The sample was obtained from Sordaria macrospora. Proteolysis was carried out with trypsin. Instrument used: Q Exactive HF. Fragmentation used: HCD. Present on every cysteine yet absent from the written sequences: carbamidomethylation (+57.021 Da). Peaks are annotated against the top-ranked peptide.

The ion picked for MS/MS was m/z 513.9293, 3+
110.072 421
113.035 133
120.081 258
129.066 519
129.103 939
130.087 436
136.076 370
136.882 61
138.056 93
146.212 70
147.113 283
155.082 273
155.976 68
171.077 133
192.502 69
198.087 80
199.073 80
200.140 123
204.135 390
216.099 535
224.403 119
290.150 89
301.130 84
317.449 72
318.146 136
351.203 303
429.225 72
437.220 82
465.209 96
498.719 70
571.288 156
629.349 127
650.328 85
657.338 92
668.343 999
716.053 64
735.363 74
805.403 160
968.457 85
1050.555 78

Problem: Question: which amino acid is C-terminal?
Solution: The residue is lysine (K).

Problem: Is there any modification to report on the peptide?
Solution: The answer is no.

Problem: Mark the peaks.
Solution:
y1 +K: 147.113
y2 +G: 204.135
y3 +F: 351.203
y5 +GY: 571.288
y6 +P: 668.343
y7 +H: 805.403
y8 +Y: 968.457
b2 +TN: 216.099
b6: 735.363
y1-H2O: 129.103
y1-NH3: 130.087
b2-H2O: 198.087
b2-NH3: 199.073
internal PG: 155.082
internal YH: 301.130
internal PGY: 318.146
internal KYH: 429.225
imm H: 110.072
imm F: 120.081
imm Y: 136.076

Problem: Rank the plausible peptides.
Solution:
- TNLDKYHPGYFGK	90%

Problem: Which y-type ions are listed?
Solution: y1, y2, y3, y5, y6, y7 and y8.

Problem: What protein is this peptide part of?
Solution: Large ribosomal subunit protein uL15 (SMACR_02651, A0A8S9A377), residues 43 to 55.

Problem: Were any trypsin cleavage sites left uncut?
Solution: The number of missed sites is 1: after K5.

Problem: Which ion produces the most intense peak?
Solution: It is y6 at m/z 668.343: the last 6 residues (PGYFGK), charge 1+.